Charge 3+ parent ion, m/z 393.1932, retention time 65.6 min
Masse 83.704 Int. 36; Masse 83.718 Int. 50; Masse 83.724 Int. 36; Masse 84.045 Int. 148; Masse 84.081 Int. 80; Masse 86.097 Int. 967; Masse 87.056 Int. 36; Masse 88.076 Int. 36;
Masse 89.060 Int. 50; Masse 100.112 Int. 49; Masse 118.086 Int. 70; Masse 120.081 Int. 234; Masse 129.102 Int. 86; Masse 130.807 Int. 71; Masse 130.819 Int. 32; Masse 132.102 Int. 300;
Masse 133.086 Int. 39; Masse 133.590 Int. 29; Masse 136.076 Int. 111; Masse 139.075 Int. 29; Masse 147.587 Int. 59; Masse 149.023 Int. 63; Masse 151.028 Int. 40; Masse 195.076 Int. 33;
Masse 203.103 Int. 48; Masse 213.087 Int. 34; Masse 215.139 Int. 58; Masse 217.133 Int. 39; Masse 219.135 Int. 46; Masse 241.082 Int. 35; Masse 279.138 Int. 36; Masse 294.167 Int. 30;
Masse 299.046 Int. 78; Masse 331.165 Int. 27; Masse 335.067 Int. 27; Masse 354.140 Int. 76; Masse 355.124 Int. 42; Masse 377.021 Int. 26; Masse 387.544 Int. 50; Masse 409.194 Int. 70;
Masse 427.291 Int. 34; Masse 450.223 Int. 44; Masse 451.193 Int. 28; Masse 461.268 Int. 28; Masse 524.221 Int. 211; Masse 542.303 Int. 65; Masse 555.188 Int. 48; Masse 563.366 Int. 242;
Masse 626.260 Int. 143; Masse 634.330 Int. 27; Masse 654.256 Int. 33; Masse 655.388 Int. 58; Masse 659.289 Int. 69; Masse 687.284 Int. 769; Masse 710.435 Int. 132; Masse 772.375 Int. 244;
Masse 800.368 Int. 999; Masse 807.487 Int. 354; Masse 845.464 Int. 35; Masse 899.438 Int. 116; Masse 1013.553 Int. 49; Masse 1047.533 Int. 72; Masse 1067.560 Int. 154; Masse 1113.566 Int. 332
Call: RHDDYLVM[Oxidation]L
Est. probability: 0.99
Modified residues: oxidation on M8
Theoretical neutral mass: 1176.5597 Da
Error: -1.7 ppm
Intensity explained: 54%
Bonds covered: 7 of 8
Taxon: Homo sapiens
Observed mass: 1176.558 Da
Residues the ladder does not order: R1-H2
Annotated peaks:
- 86.097: immonium L/I
- 132.102: y1
- 136.076: immonium Y
- 139.075: b2-NH3^2
- 147.587: b2^2
- 215.139: y2-CH4SO
- 279.138: y2
- 294.167: b2
- 409.194: b3
- 427.291: y4-CH4SO
- 450.223: b7^2
- 524.221: b4
- 659.289: a5
- 687.284: b5
- 772.375: a6
- 800.368: b6
- 899.438: b7
Probably co-isolated: QENPFFRKL [z=3] - y4 563.366, y5 710.435, y6 807.487, b8 1047.533

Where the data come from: The sample originates from Homo sapiens. Sample details: material: lung tumor tissue; clinical group: non-small cell lung carcinoma; extract: MHC class I immunoprecipitation (W6/32), eluted peptides. Keep in mind that nobody digested this sample with a protease before measuring it. Instrument of acquisition: orbitrap.